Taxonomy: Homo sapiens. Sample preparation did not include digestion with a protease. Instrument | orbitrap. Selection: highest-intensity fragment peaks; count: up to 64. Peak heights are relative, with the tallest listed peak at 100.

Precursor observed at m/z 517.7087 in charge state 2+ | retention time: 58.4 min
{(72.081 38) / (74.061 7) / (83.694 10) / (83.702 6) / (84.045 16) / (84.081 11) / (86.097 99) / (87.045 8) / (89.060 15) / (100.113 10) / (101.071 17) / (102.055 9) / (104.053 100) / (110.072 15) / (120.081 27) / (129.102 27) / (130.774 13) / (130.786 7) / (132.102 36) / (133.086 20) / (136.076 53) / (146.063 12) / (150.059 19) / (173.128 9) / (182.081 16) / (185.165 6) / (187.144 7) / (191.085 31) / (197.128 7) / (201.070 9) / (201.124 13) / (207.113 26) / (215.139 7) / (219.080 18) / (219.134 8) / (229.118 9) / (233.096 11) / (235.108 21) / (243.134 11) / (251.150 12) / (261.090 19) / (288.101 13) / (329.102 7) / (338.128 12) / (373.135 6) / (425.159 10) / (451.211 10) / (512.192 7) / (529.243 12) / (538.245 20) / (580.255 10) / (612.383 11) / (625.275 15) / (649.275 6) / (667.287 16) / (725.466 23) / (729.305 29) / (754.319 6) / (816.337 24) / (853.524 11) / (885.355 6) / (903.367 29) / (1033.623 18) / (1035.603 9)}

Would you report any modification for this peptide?
No reportable modification.

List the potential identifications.
MSSPCHIEM, 99%

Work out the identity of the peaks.
imm(E-H2O) (84.05), imm(L/I) (86.10), imm(E) (102.06), imm(M) (104.05), imm(H) (110.07), y1 (150.06), a2 (191.09), b2-H2O (201.07), b2 (219.08), y2-H2O (261.09), b3-H2O (288.10), int. PCH (338.13), int. SPCH (425.16), int. PCHI (451.21), y4 (529.24), int. PCHIE (580.26), y6 (729.31), y7 (816.34), b8 (885.36), y8 (903.37)